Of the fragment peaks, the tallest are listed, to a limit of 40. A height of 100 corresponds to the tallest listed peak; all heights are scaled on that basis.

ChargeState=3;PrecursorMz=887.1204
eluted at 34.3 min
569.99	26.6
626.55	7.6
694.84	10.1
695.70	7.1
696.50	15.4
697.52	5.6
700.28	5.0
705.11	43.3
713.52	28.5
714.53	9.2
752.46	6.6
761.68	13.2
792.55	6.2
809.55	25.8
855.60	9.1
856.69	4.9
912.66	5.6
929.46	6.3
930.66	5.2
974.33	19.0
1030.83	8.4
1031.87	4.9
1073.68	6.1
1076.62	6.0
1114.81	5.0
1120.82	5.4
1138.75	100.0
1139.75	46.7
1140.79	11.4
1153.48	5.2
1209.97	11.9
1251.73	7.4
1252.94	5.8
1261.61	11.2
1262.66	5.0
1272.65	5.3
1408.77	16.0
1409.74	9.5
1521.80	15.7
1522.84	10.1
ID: NQEDLLSEFGQFLPDANSSVLLSK(+8) (confidence 90%)
Mods: a heavy SILAC label on K24
Chemical formula: C111[13C]6H183N27[15N]2O41
Intensity explained: 78%
Cleavages seen: 9 of 23
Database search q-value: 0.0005
Protein match: Paired amphipathic helix protein Sin3a (Sin3a, Q60520)
Location: 368-391
Organism: Mus musculus
Neutral mass: 2658.339 Da
Residues the ladder does not order: N1-L5, S7-E8, G10-Q11, P14-A16, N17-L22, S23-K24
Fragment matches: [(1138.75, "y11"), (1139.75, "y11 M+1"), (705.11, "b12^2"), (713.52, "b6"), (569.99, "y11^2"), (974.33, "y18^2"), (1408.77, "b12"), (1521.80, "b13"), (761.68, "b13^2"), (1209.97, "b22^2"), (1261.61, "b11"), (1522.84, "b13 M+1"), (1409.74, "b12 M+1"), (714.53, "b6 M+1"), (855.60, "y8"), (1030.83, "y19^2"), (626.55, "y12^2"), (1251.73, "y12"), (752.46, "b13-H2O^2"), (929.46, "b8"), (792.55, "y15^2"), (1076.62, "b9"), (1120.82, "y11-H2O"), (1262.66, "b11 M+1"), (856.69, "y8 M+1")]

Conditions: The sample comes from Mus musculus. Proteins were digested with trypsin. Note that the data were acquired on LTQ Orbitrap Velos with CID fragmentation. Low-resolution MS/MS; allow 0.5 m/z on fragment masses.